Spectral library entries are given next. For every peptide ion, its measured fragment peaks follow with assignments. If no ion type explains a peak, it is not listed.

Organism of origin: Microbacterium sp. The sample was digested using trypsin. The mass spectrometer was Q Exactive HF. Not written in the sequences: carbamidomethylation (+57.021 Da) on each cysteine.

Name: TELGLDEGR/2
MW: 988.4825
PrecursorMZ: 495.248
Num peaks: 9
74.061 20 a1
86.097 65 L/I immonium
175.119 18 y1
203.102 90 a2
231.097 86 b2
232.141 17 y2
361.182 39 y3
646.315 100 y6
759.396 78 y7
P(correct): 99%